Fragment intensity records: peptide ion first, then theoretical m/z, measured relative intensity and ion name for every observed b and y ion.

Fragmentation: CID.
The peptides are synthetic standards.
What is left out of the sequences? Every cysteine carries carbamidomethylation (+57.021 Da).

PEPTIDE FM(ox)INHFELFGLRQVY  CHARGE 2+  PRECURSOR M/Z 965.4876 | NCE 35
281.150	1	y2
295.111	2	b2
408.195	2	b3
409.208	2	y3
468.208	1	b7++
498.287	1	y8++
522.238	2	b4
565.309	18	y4
598.284	1	b9++
626.795	1	b10++
636.343	1	y10++
659.297	7	b5
678.393	9	y5
683.337	1	b11++
704.872	7	y11++
735.415	41	y6
761.387	15	b12++
761.894	15	y12++
806.365	9	b6
818.436	6	y13++
825.417	29	b13++
874.951	100	b14++
882.483	30	y7
891.953	2	y14++
935.408	17	b7
995.567	26	y8
1048.492	12	b8
1124.610	32	y9
1195.560	14	b9
1252.582	3	b10
1271.678	38	y10
1365.666	8	b11
1408.737	18	y11
1521.767	3	b12
1522.780	13	y12
1635.864	4	y13
1649.826	1	b13
1748.894	1	b14

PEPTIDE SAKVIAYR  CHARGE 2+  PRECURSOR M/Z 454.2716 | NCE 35
159.076	2	b2
175.119	3	y1
250.166	1	b5++
287.171	14	b3
311.190	1	y5++
338.182	8	y2
367.216	8	b7++
375.237	77	y6++
386.240	56	b4
409.219	26	y3
410.756	8	y7++
499.324	14	b5
522.303	100	y4
570.361	4	b6
621.372	80	y5
733.424	3	b7
749.467	6	y6
820.504	1	y7

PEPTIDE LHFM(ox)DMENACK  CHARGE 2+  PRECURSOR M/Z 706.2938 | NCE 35
251.150	33	b2
307.143	6	y2
311.137	1	y5++
378.181	4	y3
396.164	1	b6++
398.219	17	b3
434.170	1	y7++
492.223	10	y4
507.688	1	y8++
517.707	1	b8++
545.254	7	b4
553.226	4	b9++
581.222	4	y9++
621.266	11	y5
633.241	2	b10++
649.752	60	y10++
660.281	22	b5
752.307	19	y6
791.321	5	b6
867.333	16	y7
920.364	10	b7
1014.369	26	y8
1034.407	5	b8
1105.444	12	b9
1161.437	100	y9
1265.475	7	b10
1298.496	1	y10